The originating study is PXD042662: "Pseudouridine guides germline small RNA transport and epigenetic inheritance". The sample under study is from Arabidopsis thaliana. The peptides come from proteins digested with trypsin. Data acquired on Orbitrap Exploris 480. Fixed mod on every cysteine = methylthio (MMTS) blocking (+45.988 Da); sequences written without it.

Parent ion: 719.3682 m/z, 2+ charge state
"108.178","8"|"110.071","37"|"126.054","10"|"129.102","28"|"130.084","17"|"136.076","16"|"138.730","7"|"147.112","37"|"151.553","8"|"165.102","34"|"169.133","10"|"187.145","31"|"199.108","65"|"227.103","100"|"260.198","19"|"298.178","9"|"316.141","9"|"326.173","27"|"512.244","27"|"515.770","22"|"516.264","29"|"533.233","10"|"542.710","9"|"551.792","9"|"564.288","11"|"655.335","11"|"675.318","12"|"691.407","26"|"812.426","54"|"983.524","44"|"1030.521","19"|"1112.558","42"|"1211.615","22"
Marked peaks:
227.103 → b2
199.108 → a2
983.524 → y8
1112.558 → y9
147.112 → y1
110.071 → imm H
129.102 → y1-H2O
326.173 → b3
1211.615 → y10
260.198 → y2
130.084 → y1-NH3
533.233 → b9++
298.178 → a3
Proposed sequence: (+26.02)-EAVESEHQEILK
Reliability: 0.80
Observed mass: 1436.722 Da